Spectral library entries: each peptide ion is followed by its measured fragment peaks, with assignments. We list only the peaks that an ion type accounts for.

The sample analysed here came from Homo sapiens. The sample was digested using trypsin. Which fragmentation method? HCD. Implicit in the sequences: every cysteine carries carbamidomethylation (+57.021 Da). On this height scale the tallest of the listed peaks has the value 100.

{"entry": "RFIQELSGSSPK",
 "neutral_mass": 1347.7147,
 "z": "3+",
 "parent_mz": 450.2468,
 "data": [[120.081,30,"imm. F"],[129.103,100,"y1-18"],[130.087,12,"y1-17"],[147.113,25,"y1"],[226.156,10,"y2-18"],[244.166,59,"y2"],[304.179,16,"b2"],[389.266,17,"a3"],[417.261,45,"b3"],[475.252,25,"y5"],[545.321,38,"b4"],[562.283,88,"y6"],[646.371,31,"a5"],[674.363,91,"b5"]]}
P(correct): 0.99

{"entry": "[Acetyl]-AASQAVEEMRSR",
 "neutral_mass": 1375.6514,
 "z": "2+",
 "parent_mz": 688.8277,
 "data": [[101.071,45,"imm. Q"],[102.055,20,"imm. E"],[112.087,32,"imm. R-17"],[175.118,47,"y1"],[185.091,100,"b2"],[216.097,44,"SQ internal"],[254.112,42,"b3-18"],[262.148,29,"y2"],[272.122,41,"b3"],[287.131,37,"ASQ internal"],[382.170,26,"b4-18"],[400.182,42,"b4"],[471.217,78,"b5"],[549.290,40,"y4"],[570.281,22,"b6"],[596.787,40,"y10^2+"],[632.303,31,"y11^2+"],[661.301,29,"y5-17"],[678.333,27,"y5"],[679.824,63,"p-18^2+"],[680.322,72,"p-17^2+"],[790.342,62,"y6-17"],[807.374,28,"y6"],[889.413,63,"y7-17"],[906.435,28,"y7"],[960.447,50,"y8-17"],[977.470,29,"y8"]]}
P(correct): 0.99